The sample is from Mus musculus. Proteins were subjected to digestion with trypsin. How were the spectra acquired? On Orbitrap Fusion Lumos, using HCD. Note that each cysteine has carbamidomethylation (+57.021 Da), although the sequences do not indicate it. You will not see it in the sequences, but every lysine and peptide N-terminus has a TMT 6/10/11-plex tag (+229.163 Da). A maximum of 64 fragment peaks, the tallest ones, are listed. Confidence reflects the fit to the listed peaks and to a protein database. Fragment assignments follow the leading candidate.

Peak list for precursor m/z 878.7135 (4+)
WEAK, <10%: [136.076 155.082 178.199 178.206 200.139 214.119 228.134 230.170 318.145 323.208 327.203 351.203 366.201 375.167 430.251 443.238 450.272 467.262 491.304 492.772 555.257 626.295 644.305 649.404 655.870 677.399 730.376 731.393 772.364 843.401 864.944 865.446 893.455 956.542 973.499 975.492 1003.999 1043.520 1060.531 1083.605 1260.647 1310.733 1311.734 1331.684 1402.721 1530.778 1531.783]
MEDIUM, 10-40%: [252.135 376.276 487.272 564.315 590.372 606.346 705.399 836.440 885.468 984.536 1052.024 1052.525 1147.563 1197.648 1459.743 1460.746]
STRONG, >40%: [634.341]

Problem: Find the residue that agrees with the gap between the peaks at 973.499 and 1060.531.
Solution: Observed difference: 87.032. Matching residue: serine (S). Residue mass: 87.032.

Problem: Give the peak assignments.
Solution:
  136.08 imm(Y)
  155.08 internal PG
  200.14 internal NI-CO
  214.12 internal VN
  228.13 internal NI
  230.17 whole tag
  252.14 internal PPG
  318.15 internal PGY
  327.20 internal VNI
  351.20 internal PPGV
  375.17 internal PGYG
  376.28 y(1)
  430.25 b(2)
  450.27 internal PPGVV
  467.26 internal PGVVN
  487.27 b(3)
  491.30 y(2)
  564.32 internal PPGVVN
  590.37 y(3)
  606.35 a(4)
  634.34 b(4)
  705.40 y(4)
  730.38 y(12)++
  731.39 b(5)
  836.44 y(5)
  864.94 y(15)++
  865.45 y(15)++ iso1
  885.47 b(7)
  893.46 y(16)++
  956.54 a(8)
  973.50 y(6)
  984.54 b(8)
  1052.02 y(19)++
  1052.53 y(19)++ iso1
  1060.53 y(7)
  1083.61 b(9)
  1147.56 y(8)
  1197.65 b(10)
  1260.65 y(9)
  1310.73 b(11)
  1311.73 b(11) iso1
  1331.68 y(10)
  1402.72 y(11)
  1459.74 y(12)
  1460.75 y(12) iso1
  1530.78 y(13)
  1531.78 y(13) iso1

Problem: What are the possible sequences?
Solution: EAGFPPGVVNIVPGYGPTAGAAISSHMDVDK
Confidence: firm

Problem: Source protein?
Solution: Aldehyde dehydrogenase 1A1 (Aldh1a1, P24549), residues 211 to 241.

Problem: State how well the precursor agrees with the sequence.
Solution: By calculation the m/z is 878.7128, which means an error of +0.7 ppm.

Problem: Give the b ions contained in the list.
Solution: b2, b3, b4, b5, b7, b8, b9, b10 and b11.